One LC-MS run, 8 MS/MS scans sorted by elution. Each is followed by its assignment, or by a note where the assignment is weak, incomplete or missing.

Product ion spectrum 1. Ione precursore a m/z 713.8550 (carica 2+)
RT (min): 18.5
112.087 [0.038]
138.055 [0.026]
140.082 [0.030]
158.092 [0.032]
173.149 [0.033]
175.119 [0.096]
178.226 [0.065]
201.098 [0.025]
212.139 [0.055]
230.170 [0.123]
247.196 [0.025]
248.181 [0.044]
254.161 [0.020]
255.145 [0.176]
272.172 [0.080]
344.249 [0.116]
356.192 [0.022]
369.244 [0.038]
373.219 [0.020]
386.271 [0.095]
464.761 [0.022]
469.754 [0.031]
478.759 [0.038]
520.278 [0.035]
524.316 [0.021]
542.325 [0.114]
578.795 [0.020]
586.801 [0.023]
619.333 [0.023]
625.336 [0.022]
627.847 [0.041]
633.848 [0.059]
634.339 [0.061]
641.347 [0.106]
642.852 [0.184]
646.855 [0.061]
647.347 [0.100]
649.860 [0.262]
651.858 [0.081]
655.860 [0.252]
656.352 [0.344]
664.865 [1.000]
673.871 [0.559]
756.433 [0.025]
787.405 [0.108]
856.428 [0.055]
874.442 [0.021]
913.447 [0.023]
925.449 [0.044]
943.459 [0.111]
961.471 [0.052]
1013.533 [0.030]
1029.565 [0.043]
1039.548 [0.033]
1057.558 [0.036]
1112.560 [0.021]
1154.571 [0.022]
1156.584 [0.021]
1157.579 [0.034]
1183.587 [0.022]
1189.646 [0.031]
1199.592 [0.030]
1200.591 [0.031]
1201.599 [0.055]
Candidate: [TMT6plex]-RSS[Phospho]GGGAATTPR [60%]; alternatively [TMT6plex]-RS[Phospho]SGGGAATTPR [35%]
The peaks do not settle the modification site.
Measured neutral mass: 1425.695 Da
Annotated peaks (top candidate): y1 +R 175.119, y2 +P 272.172, y3 +T 373.219, y9 787.405, b1 +[TMT6plex]-R 386.271, y1-NH3 158.092, y2-H2O 254.161, y2-NH3 255.145, y3-NH3 356.192, y10-H3PO4 856.428, y11-H3PO4 943.459, b3-H3PO4 542.325, b9-H3PO4(2+) 478.759, b10-H3PO4 1057.558, precursor-H3PO4(2+) 664.865, R-NH3 immonium 112.087, intact tag 230.170

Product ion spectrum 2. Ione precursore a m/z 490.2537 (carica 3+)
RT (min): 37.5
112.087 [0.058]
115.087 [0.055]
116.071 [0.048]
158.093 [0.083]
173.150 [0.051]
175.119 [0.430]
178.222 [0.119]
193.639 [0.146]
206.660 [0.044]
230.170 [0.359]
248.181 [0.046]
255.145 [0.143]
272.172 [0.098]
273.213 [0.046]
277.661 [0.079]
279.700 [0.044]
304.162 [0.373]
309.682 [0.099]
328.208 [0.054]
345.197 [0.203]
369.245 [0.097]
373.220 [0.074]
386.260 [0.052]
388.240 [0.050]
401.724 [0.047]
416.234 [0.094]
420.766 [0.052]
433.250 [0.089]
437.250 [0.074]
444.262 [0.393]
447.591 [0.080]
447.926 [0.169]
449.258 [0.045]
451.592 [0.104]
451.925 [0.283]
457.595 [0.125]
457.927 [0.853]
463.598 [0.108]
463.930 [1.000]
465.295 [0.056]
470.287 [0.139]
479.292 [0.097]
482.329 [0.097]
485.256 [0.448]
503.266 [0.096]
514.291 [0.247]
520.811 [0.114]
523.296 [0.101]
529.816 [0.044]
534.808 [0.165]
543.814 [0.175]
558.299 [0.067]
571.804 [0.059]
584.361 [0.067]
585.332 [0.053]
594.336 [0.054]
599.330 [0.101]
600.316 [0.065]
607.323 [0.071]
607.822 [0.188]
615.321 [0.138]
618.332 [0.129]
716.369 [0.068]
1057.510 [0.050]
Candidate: [TMT6plex]-RLSS[Phospho]TGGQTPR [65%]; alternatively [TMT6plex]-RLS[Phospho]STGGQTPR [35%]
The peaks do not settle the modification site.
Measured neutral mass: 1467.739 Da
Annotated peaks (top candidate): y1 +R 175.119, y2 +P 272.172, y3 +T 373.220, y5 +GQ 558.299, y6 +G 615.321, y7 +T 716.369, b1(2+) +[TMT6plex]-R 193.639, y1-NH3 158.093, y2-NH3 255.145, b2-NH3 482.329, b4-H3PO4(2+) 328.208, precursor-H3PO4(3+) 457.595, R-NH3 immonium 112.087, intact tag 230.170

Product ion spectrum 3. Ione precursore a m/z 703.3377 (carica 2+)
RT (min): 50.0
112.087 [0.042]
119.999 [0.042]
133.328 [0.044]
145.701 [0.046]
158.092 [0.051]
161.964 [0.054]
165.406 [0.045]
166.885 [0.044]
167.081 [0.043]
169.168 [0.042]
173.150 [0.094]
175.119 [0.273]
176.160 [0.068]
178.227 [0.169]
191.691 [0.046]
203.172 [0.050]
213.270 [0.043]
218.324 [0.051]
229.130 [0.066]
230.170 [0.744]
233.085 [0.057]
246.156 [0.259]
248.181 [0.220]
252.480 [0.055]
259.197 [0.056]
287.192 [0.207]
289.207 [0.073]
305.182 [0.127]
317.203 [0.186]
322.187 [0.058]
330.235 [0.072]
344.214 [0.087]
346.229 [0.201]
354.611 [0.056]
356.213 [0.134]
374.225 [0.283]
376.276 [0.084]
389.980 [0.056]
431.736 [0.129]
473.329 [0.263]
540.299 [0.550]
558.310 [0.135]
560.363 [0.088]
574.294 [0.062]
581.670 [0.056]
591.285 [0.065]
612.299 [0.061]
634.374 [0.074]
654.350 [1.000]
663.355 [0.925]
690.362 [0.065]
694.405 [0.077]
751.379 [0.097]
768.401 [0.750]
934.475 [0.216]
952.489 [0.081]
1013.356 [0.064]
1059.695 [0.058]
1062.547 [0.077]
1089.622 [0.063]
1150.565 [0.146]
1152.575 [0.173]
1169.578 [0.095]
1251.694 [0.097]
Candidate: [TMT6plex]-GSPS[Phospho]PPQAEAR [95%]
Modified residues: a TMT 6/10/11-plex tag on the N-terminus and phosphorylation on S4; Precursor mass error: +0.5 ppm; Measured neutral mass: 1404.661 Da
Annotated peaks: y1 +R 175.119, y2 +A 246.156, y5 +QAE 574.294, y7 +PP 768.401, b1 +[TMT6plex]-G 287.192, b2 +S 374.225, y1-NH3 158.092, y2-NH3 229.130, y7-NH3 751.379, y9-H3PO4 934.475, b2-H2O 356.213, b4-H3PO4 540.299, b9-H3PO4 1062.547, a1 259.197, a2 346.229, precursor-H3PO4(2+) 654.350, R-NH3 immonium 112.087, intact tag 230.170

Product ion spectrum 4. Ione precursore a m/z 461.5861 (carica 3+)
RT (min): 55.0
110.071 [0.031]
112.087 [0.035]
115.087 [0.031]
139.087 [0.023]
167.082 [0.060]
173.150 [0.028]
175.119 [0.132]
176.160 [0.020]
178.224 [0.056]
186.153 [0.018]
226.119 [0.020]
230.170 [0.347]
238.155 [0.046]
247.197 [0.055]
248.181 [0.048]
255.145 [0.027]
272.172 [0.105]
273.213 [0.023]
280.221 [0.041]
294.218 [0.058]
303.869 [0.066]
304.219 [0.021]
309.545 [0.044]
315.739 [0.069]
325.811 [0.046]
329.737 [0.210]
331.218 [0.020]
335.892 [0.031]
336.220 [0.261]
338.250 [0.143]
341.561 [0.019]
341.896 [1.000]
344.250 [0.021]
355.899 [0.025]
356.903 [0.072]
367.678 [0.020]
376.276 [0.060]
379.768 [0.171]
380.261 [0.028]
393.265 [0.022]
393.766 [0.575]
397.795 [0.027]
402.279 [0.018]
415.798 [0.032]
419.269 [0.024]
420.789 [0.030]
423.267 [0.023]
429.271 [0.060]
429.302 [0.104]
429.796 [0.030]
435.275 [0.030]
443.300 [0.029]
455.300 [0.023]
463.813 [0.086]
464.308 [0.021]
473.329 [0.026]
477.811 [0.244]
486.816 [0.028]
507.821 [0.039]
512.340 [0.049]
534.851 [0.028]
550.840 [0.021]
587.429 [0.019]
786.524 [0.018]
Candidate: [TMT6plex]-K[TMT6plex]AQVS[Phospho]PQS [90%]
Modified residues: a TMT 6/10/11-plex tag on the N-terminus, a TMT 6/10/11-plex tag on K1 and phosphorylation on S5; Precursor mass error: -0.5 ppm; Measured neutral mass: 1381.736 Da
Annotated peaks: b1 +[TMT6plex]-K[TMT6plex] 587.429, b1(2+) 294.218, b2(2+) +A 329.737, b3 +Q 786.524, b3(2+) 393.766, b4(2+) +V 443.300, b5-H3PO4(2+) 477.811, intact tag 230.170

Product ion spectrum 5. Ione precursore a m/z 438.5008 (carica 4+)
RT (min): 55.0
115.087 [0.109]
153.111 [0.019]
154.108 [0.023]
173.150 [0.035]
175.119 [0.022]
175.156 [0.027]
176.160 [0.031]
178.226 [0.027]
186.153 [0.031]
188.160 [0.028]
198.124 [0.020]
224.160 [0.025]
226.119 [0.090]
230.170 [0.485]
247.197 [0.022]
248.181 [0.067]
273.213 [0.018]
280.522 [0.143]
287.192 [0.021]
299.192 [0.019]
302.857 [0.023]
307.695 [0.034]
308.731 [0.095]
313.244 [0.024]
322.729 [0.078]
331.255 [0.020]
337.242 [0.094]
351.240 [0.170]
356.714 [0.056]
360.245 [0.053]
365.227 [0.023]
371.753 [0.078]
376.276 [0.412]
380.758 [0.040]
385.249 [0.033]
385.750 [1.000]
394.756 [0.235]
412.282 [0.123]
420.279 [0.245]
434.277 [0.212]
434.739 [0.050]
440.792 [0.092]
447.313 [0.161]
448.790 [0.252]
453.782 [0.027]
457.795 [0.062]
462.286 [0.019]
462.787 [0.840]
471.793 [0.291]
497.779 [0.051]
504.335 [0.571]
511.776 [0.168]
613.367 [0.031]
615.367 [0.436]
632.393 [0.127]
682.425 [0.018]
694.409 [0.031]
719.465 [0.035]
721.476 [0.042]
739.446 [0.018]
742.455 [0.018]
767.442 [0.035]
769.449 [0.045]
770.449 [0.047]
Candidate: [TMT6plex]-GK[TMT6plex]GS[Phospho]PGPQGAK[TMT6plex] [99%]
Modified residues: a TMT 6/10/11-plex tag on the N-terminus, a TMT 6/10/11-plex tag on K2, phosphorylation on S4 and a TMT 6/10/11-plex tag on K11; Precursor mass error: -0.4 ppm; Measured neutral mass: 1749.974 Da
Annotated peaks: y1 +K[TMT6plex] 376.276, y2 +A 447.313, y2(2+) 224.160, y3 +G 504.335, y4 +Q 632.393, y5(2+) +P 365.227, b1 +[TMT6plex]-G 287.192, b2(2+) +K[TMT6plex] 322.729, b3(2+) +G 351.240, b4(2+) +S[Phospho] 434.739, b6(2+) +PG 511.776, y4-NH3 615.367, y5-NH3(2+) 356.714, b4-H3PO4(2+) 385.750, b5-H3PO4(2+) 434.277, b6-H3PO4(2+) 462.787, internal-PQ-CO 198.124, internal-PQ 226.119, intact tag 230.170

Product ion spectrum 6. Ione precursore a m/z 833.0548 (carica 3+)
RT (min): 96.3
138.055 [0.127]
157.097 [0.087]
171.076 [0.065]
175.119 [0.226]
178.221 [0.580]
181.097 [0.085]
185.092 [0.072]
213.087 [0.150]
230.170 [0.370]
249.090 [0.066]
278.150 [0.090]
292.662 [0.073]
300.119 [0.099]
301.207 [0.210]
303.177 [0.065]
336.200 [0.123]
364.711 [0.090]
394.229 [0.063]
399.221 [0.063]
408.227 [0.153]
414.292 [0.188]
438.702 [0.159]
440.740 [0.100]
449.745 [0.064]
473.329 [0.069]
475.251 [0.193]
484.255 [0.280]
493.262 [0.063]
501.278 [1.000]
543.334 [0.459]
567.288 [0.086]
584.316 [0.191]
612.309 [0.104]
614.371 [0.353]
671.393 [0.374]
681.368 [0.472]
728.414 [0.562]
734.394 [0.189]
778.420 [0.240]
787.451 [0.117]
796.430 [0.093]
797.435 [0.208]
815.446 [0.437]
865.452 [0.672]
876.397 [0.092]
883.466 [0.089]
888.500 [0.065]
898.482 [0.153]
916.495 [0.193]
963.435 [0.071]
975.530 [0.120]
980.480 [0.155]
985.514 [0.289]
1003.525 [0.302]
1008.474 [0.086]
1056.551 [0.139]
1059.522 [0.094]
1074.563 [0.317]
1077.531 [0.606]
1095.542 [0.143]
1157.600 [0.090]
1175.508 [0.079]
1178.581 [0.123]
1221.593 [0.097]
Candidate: [TMT6plex]-ALEAGGSTSAM[Oxidation]TPDSPPT[Phospho]PTQR [99%]
Modified residues: a TMT 6/10/11-plex tag on the N-terminus, oxidation on M11 and phosphorylation on T18; Precursor mass error: +0.8 ppm; Measured neutral mass: 2496.143 Da
Annotated peaks: y1 +R 175.119, y2 +Q 303.177, y4 +PT 501.278, y7 +PPT[Phospho] 876.397, y7(2+) 438.702, y8 +S 963.435, y10 +PD 1175.508, b1 +[TMT6plex]-A 301.207, b2 +L 414.292, b3 +E 543.334, b4 +A 614.371, b5 +G 671.393, b6 +G 728.414, b7 +S 815.446, b8 +T 916.495, b9 +S 1003.525, b10 +A 1074.563, b11 +M[Oxidation] 1221.593, y4-NH3 484.255, y5-H3PO4 584.316, y5-H3PO4(2+) 292.662, y6-H3PO4 681.368, y7-H3PO4 778.420, y8-H3PO4 865.452, y9-H3PO4 980.480, y10-H3PO4 1077.531, y11-H3PO4 1178.581, b7-H2O 797.435, b8-H2O 898.482, b9-H2O 985.514, b10-H2O 1056.551, b11-CH4SO 1157.600, a7 787.451, a8 888.500, a9 975.530, internal-SP-CO 157.097, internal-SP 185.092, internal-PD 213.087, internal-M[Oxidation]T 249.090, internal-PDS 300.119, intact tag 230.170

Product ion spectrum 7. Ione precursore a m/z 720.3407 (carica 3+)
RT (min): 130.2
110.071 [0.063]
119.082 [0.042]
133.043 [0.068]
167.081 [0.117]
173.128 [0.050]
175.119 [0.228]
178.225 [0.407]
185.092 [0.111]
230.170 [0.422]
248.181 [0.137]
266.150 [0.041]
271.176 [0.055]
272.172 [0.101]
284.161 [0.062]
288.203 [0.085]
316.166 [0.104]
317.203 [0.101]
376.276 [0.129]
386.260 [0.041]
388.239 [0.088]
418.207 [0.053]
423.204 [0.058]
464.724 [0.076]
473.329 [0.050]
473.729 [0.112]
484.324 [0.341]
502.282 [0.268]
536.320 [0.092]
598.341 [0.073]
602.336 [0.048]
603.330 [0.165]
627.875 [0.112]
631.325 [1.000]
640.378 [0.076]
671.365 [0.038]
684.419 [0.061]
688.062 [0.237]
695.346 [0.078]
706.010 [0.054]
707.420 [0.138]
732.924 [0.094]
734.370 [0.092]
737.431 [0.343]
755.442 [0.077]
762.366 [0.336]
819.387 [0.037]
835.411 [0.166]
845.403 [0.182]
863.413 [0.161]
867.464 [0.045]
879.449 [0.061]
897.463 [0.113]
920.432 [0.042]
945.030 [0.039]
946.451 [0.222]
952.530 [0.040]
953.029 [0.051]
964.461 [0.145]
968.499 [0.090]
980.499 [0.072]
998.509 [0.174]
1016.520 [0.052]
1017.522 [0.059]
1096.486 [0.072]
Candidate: [TMT6plex]-SANEMTTVTC[Carbamidomethyl]PSS[Phospho]PVLR [90%]; alternatively [TMT6plex]-SANEMTTVTC[Carbamidomethyl]PS[Phospho]SPVLR [10%]
The peaks do not settle the modification site.
Modified residues: a TMT 6/10/11-plex tag on the N-terminus, carbamidomethylation on C10 and phosphorylation on S13; Precursor mass error: +0.0 ppm; Measured neutral mass: 2158.000 Da
Annotated peaks (top candidate): y1 +R 175.119, y2 +L 288.203, y4 +PV 484.324, y7 +PSS[Phospho] 835.411, y7(2+) 418.207, y9 +TC[Carbamidomethyl] 1096.486, b1 +[TMT6plex]-S 317.203, b2 +A 388.239, b3 +N 502.282, b4 +E 631.325, b5 +M 762.366, b6 +T 863.413, b7 +T 964.461, y2-NH3 271.176, y6-H3PO4 640.378, y7-H3PO4 737.431, y8-H3PO4 897.463, y9-H3PO4 998.509, b6-H2O 845.403, b7-H2O 946.451, a4 603.330, a5 734.370, internal-PS-H2O 167.081, internal-PS 185.092, C(cam) immonium 133.043, intact tag 230.170

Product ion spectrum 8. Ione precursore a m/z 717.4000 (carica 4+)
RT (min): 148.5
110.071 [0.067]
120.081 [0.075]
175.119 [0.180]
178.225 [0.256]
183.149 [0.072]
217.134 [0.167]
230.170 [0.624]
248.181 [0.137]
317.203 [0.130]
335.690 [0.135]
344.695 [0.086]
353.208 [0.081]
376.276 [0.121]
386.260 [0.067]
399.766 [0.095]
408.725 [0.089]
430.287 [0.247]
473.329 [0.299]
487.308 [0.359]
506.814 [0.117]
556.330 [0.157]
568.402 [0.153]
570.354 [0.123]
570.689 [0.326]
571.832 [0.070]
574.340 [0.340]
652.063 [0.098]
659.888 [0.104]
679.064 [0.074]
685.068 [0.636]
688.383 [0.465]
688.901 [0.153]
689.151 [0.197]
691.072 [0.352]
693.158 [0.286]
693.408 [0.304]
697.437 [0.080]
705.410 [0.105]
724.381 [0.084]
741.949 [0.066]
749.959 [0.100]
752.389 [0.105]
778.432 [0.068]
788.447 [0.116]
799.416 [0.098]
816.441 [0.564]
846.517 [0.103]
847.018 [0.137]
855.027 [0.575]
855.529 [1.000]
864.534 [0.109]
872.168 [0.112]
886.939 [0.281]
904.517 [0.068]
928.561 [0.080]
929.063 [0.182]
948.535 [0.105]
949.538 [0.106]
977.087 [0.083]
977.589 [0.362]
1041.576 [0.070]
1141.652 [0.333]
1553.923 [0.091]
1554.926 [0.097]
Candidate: [TMT6plex]-SIGSNQPFPIK[TMT6plex]PLSES[Phospho]K[TMT6plex]NR [55%]; alternatively [TMT6plex]-SIGSNQPFPIK[TMT6plex]PLS[Phospho]ESK[TMT6plex]NR [40%]
The peaks do not settle the modification site.
Measured neutral mass: 2865.571 Da
Annotated peaks (top candidate): y1 +R 175.119, b1 +[TMT6plex]-S 317.203, b2 +I 430.287, b3 +G 487.308, b4 +S 574.340, b5 +N 688.383, b6 +Q 816.441, y8-H3PO4 1141.652, y9-H3PO4(2+) 749.959, y11-H3PO4(2+) 855.027, y12-H3PO4(2+) 928.561, y13-H3PO4(2+) 977.087, b4-H2O 556.330, b6-NH3 799.416, a6 788.447, internal-PIK[TMT6plex] 568.402, F immonium 120.081, intact tag 230.170, y11-H3PO4(2+) isotope 855.529

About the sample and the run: The sample derives from Mus musculus. Sample details: strain: mouse embryonic fibroblasts; material: cells; medium: 25 mM glucose medium; extract: Fe-NTA phosphopeptide enrichment; mixed genotypes: IRE1 knockout and IRE1 knockout with IRE1-HA re-expression. Proteins were subjected to digestion with trypsin. Recorded with HCD fragmentation (instrument: Orbitrap Fusion Lumos).